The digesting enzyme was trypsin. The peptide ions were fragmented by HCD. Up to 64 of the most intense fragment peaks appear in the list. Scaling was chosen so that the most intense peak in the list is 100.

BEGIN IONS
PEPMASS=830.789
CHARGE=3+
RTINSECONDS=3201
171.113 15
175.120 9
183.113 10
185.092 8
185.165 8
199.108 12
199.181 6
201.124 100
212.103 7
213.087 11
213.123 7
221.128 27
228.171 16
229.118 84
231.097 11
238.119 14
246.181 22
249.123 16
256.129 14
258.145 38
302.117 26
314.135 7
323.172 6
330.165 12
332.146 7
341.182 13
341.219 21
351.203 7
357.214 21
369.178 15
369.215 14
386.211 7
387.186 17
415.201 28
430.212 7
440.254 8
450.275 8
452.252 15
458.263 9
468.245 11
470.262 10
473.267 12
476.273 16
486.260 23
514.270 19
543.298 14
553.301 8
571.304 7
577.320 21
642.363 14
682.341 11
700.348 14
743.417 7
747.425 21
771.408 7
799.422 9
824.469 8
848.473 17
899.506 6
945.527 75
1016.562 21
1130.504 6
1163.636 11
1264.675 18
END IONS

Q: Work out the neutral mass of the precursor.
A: Evaluating 3 × (m/z − 1.00728) gives 2489.345 Da.

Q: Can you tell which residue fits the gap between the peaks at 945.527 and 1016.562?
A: Measured gap 71.035 versus residue mass 71.037: a match to alanine (A).

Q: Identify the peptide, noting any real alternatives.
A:
  VETGVLKPGM(+15.99)VVTFAPTGLTTEVK [85%]
  something else [15%]

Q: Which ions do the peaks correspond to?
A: 171.113 (internal GL), 199.108 (internal PT), 201.124 (a2), 213.087 (internal ET-H2O), 221.128 (internal TF-CO), 228.171 (y2-H2O), 229.118 (b2), 231.097 (internal ET), 238.119 (internal PTG-H2O), 246.181 (y2), 249.123 (internal TF), 256.129 (internal PTG), 258.145 (internal TGV), 302.117 (internal PGM(+15.99)), 314.135 (internal TTE-H2O), 330.165 (b3), 332.146 (internal TTE), 357.214 (y3-H2O), 369.178 (b4-H2O), 369.215 (internal PTGL), 387.186 (b4), 430.212 (internal KPGM(+15.99)), 458.263 (y4-H2O), 468.245 (b5-H2O), 470.262 (internal PTGLT), 473.267 (y9^2), 476.273 (y4), 486.260 (b5), 577.320 (y5), 747.425 (y7), 848.473 (y8), 945.527 (y9), 1016.562 (y10), 1163.636 (y11), 1264.675 (y12)

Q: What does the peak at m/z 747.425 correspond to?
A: m/z 747.425 corresponds to y7, i.e. the last 7 residues (GLTTEVK), charge 1+.

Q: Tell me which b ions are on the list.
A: b2, b3, b4 and b5.

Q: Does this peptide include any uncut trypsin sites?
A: None.